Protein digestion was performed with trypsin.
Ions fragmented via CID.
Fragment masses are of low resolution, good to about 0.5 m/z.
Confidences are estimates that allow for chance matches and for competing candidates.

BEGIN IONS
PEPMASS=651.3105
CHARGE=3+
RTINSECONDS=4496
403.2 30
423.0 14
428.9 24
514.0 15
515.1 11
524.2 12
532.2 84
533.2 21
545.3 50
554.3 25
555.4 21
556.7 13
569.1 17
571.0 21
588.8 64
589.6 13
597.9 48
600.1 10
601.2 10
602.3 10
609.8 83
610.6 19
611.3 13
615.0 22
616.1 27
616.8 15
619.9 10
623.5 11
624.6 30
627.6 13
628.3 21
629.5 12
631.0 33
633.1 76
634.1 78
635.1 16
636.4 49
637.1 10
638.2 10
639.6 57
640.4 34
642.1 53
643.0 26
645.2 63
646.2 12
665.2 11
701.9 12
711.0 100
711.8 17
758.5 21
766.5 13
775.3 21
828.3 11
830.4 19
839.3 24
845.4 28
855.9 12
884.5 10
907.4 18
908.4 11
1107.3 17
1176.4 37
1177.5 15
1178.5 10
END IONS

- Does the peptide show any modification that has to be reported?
  Yes, it is modified: carbamidomethylation on C2.

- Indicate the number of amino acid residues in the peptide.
  The peptide has 16 residues.

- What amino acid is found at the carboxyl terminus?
  R (arginine).

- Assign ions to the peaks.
  403.2	y3 +NNR
532.2	y4 +E
645.2	y5 +L
758.5	y6 +L
845.4	y7 +S
839.3	y14^2
423.0	b3 +DC(cam)F
665.2	b5 +NQ
907.4	b7 +IE
1107.3	b9 +SL
554.3	b9^2
597.9	b10^2 +S
711.0	b12^2 +LL
775.3	b13^2 +E
628.3	y5-NH3
545.3	b9-H2O^2
588.8	b10-H2O^2
766.5	b13-H2O^2
533.2	y4 M+1
646.2	y5 M+1
908.4	b7 M+1

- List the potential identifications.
  DC(cam)FNQIESLSLLENNR
How sure: 99%

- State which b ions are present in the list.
  b3, b5, b7, b9, b10, b12 and b13.

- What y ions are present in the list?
  y3, y4, y5, y6, y7 and y14.

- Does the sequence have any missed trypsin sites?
  No, none.